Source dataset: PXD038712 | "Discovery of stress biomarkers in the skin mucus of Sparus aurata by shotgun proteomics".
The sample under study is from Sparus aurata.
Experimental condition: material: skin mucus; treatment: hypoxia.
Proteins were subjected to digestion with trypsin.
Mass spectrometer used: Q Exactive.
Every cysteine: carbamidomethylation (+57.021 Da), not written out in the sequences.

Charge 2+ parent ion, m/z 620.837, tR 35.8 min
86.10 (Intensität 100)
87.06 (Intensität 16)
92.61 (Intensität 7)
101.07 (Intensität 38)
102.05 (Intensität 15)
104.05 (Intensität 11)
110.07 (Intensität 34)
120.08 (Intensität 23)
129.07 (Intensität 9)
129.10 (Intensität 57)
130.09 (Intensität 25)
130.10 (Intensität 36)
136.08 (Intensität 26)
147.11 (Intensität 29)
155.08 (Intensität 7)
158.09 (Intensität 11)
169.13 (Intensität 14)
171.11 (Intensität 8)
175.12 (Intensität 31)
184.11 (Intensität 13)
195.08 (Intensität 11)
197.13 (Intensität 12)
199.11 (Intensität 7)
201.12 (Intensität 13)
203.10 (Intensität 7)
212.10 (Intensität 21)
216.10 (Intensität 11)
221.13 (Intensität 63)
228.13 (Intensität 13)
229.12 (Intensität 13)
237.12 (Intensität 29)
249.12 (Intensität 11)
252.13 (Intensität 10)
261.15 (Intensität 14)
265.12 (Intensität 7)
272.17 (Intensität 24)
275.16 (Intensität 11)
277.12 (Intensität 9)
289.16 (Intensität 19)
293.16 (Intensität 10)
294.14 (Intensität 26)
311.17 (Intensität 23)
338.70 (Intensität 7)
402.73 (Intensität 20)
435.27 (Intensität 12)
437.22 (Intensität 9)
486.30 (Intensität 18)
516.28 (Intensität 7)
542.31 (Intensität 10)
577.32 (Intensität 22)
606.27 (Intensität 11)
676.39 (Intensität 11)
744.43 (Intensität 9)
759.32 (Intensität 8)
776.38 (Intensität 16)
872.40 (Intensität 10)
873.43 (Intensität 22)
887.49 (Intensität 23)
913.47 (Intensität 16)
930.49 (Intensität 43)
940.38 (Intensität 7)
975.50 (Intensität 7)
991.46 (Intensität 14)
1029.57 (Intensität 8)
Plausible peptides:
- NPVGETR(+0.98)TLPR (confidence 0.90)
Calculated mass: 1239.6571 Da
Share of listed intensity explained: 33%
Backbone bonds with an ion: 6 of 10
Species: Sparus aurata
Observed mass: 1239.659 Da
Residues the ladder does not order: N1-P2, G4-E5, T6-R7, T8-L9
Assignments: 86.10 (immonium L/I), 87.06 (a1), 102.05 (immonium E), 158.09 (y1-NH3), 175.12 (y1), 184.11 (a2), 195.08 (b2-NH3), 212.10 (b2), 272.17 (y2), 293.16 (b3-H2O), 294.14 (b3-NH3), 311.17 (b3), 486.30 (y4), 744.43 (y6), 913.47 (y8-NH3), 930.49 (y8), 1029.57 (y9)